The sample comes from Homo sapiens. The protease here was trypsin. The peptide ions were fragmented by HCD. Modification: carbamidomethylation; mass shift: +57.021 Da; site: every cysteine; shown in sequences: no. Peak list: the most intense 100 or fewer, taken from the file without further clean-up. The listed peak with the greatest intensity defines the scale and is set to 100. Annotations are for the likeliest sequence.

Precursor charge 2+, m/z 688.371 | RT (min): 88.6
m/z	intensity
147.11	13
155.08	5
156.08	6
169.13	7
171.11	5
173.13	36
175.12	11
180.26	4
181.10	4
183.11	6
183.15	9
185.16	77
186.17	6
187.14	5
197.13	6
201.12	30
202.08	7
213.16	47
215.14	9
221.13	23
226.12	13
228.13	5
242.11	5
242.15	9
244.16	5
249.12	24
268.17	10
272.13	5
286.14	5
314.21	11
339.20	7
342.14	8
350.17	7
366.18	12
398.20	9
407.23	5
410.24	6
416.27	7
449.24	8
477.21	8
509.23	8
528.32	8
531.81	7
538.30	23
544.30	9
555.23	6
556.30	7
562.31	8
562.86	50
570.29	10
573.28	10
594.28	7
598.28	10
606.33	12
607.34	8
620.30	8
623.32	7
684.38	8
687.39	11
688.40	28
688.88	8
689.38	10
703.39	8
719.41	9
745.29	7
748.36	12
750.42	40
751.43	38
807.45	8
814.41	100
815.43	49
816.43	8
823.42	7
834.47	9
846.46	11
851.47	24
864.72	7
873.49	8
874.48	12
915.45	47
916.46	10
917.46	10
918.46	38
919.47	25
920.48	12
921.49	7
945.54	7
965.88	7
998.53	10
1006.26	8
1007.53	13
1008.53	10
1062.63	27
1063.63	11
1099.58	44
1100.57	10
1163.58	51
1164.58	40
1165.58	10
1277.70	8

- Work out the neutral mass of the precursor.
  The calculation (m/z − 1.00728) × 2 returns 1374.727 Da.

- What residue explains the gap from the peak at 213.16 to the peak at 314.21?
  gap=101.05; residue=threonine (T); residue mass=101.05

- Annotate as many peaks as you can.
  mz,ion
147.11,y1
185.16,a2
186.17,a2 13C
213.16,b2
314.21,b3
350.17,internal TFT
407.23,y3
449.24,internal VTFT
555.23,internal PFYM(ox)
570.29,y4
623.32,y10-NH3++
814.41,y6
915.45,y7
916.46,y7 13C
917.46,y7 13C2
998.53,y8-CH4SO
1099.58,y9-CH4SO
1163.58,y9
1164.58,y9 13C
1165.58,y9 13C2

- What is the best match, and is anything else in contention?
  IVTFTPFYM(ox)IK (confident, 99%)

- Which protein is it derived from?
  Intermembrane lipid transfer protein VPS13A (VPS13A, Q96RL7), residues 2308 to 2318.